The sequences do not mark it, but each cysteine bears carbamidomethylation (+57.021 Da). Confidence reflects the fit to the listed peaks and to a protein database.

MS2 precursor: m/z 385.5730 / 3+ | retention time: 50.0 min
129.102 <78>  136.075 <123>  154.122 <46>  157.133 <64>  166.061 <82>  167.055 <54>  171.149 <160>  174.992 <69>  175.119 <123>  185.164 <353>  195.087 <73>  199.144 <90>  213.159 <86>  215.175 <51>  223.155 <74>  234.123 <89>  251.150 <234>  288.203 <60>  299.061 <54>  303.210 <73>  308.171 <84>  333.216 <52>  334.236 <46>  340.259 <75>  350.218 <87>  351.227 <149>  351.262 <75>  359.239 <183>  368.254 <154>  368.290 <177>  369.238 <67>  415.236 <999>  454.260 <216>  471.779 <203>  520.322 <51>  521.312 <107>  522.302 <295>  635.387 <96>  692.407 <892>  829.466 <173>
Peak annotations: 136.075 = immonium Y, 175.119 = y1, 185.164 = a2, 195.087 = internal HG, 213.159 = b2, 223.155 = internal LH-CO, 251.150 = internal LH, 288.203 = y2, 308.171 = internal LHG, 350.218 = internal VLH, 359.239 = y3, 415.236 = y7^2, 471.779 = y8^2, 520.322 = b5, 521.312 = y9^2, 522.302 = y4, 635.387 = y5, 692.407 = y6, 829.466 = y7
Putative IDs:
1. LVLHGLYALR	very strong, 99%
Precursor mass error: +0.0 ppm
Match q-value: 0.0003
Protein's organism: Candida albicans
Measured neutral mass: 1153.697 Da
Stretches of unproven order: none

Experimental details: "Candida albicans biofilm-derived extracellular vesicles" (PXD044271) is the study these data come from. Taxonomy: Candida albicans. Sample conditions: strain: SC5314; material: biofilm-derived extracellular vesicles; medium: RPMI 1640 with HEPES; time: 48 h biofilm growth. The protease used was trypsin. Acquired on Q Exactive HF.